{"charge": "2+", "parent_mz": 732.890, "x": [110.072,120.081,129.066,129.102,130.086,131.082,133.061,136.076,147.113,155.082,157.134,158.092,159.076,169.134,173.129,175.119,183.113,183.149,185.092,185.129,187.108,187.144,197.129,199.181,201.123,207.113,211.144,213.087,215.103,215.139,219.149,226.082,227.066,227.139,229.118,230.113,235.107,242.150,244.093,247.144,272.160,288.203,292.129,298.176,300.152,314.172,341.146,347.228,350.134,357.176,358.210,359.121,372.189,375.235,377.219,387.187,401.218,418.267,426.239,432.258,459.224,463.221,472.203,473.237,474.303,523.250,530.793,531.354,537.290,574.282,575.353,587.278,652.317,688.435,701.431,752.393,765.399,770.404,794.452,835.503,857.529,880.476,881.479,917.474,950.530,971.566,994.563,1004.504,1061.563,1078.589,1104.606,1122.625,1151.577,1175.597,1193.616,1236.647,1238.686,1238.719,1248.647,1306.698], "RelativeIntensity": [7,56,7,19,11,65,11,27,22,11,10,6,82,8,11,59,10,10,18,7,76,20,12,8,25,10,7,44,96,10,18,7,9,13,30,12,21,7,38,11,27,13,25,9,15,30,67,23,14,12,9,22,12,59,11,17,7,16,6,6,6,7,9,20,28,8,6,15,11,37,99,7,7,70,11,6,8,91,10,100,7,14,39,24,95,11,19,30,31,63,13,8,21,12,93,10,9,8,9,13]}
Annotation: y1 +R = 175.119; y2 +L = 288.203; y3 +S = 375.235; y4 +V = 474.303; y5 +T = 575.353; y6 +I = 688.435; y7 +F = 835.503; y8 +D = 950.530; y9 +Q = 1078.589; y10 +D = 1193.616; y11 +L = 1306.698; b2 +SA = 159.076; b3 +L = 272.160; b4 +D = 387.187; y1-NH3 = 158.092; y3-NH3 = 358.210; y9-NH3 = 1061.563; y9-H2O^2 = 530.793; y10-H2O = 1175.597; a2 = 131.082; int(AL-CO) = 157.134; int(TV-CO) = 173.129; int(TV-H2O) = 183.113; int(AL) = 185.129; int(VS) = 187.108; int(IT-CO) = 187.144; int(IT-H2O) = 197.129; int(TV) = 201.123; int(IT) = 215.139; int(LD) = 229.118; int(DQ) = 244.093; int(LDQ) = 357.176; int(DQD) = 359.121; int(LDQD) = 472.203; imm(F) = 120.081
Top hit: SALDQDFITVSLR
Match confidence: near certain, 99%
PTMs: none
Residues the ladder does not order: S1-A2

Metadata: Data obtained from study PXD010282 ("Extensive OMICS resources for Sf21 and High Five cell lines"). Species listed for the study: Spodoptera frugiperda and Trichoplusia ni. Experimental condition: strain: Sf21; material: cells; extract: tryptic peptides, high pH reversed-phase prefractionated; method: MaxQuant Andromeda peak list, HCD FTMS. The peptides come from proteins digested with trypsin. Fragment m/z values are singly charged equivalents where a charge could be assigned, and as recorded otherwise.